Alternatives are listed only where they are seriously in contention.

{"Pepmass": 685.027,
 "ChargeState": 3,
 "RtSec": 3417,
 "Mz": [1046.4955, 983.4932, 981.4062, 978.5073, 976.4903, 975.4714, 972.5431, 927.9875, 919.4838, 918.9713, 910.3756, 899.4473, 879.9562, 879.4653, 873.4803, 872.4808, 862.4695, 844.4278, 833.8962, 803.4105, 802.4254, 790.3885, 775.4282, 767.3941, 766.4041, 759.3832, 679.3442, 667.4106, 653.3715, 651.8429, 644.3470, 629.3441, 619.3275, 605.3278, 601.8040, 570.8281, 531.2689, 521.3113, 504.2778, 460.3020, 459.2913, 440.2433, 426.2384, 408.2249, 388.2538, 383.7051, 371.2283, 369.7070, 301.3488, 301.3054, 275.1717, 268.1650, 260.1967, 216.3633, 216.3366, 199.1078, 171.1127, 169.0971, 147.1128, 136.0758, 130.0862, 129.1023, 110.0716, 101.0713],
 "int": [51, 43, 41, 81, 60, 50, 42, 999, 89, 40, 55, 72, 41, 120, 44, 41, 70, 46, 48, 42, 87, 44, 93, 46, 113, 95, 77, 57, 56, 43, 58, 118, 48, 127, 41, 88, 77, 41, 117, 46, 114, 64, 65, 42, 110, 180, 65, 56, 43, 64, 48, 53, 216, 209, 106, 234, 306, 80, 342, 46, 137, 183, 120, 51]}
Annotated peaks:
605.3278 → y_5
775.4282 → y_7 +GI
862.4695 → y_8 +S
976.4903 → y_9 +N
601.8040 → y_11++ +PE
879.4653 → y_17++
927.9875 → y_18++ +P
978.5073 → y_19++ +T
199.1078 → b_2 +PT
426.2384 → b_9++
918.9713 → y_18-H2O++
919.4838 → y_18-NH3++
759.3832 → b_16-H2O++
171.1127 → a_2
268.1650 → a_3
679.3442 → parent-NH3+++
Top candidate: PTPASRLGAPENSGISTLER
Probability: 0.90
PTMs: none | Elemental formula: C86H145N27O31 | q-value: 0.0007 | Taxon: Mus musculus | Measured neutral mass: 2052.059 Da | Residues the ladder does not order: A4-A9, P10-E11, G14-I15, S16-R20

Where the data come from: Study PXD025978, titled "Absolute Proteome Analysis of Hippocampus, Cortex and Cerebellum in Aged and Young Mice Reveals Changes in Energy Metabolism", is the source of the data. Organism: Mus musculus. Sample details: strain: C57BL/10J; extract: SDS lysate, MED FASP LysC and trypsin digest. Peptides were produced with trypsin as the protease. The peptide ions were fragmented by HCD; the mass spectrometer was Q Exactive HF.